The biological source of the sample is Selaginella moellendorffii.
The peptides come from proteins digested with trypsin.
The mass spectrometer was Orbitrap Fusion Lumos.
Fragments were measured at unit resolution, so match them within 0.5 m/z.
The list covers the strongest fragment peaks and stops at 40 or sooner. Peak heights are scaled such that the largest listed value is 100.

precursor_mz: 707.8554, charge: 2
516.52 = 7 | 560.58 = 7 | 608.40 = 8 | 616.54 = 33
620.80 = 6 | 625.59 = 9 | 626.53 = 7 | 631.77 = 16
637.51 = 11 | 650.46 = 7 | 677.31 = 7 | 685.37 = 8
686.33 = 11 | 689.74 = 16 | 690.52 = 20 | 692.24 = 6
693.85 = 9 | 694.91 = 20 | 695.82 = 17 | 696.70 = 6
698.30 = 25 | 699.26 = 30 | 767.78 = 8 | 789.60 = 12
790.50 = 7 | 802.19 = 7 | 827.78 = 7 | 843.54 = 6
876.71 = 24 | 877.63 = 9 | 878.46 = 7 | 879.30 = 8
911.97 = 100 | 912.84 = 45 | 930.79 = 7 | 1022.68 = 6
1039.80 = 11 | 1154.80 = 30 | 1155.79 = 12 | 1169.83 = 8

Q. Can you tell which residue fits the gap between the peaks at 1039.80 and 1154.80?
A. The step is 115.00; aspartate (D) has residue mass 115.03 and matches it.

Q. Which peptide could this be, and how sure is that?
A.
- LFDYSSWEVLR	99%

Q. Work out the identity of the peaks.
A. 516.52 -> y_4, 608.40 -> b_5-H2O, 699.26 -> prec-H2O++, 789.60 -> y_6, 790.50 -> y_6 M+1, 876.71 -> y_7, 877.63 -> y_7 M+1, 1022.68 -> y_8-NH3, 1039.80 -> y_8, 1154.80 -> y_9, 1155.79 -> y_9 M+1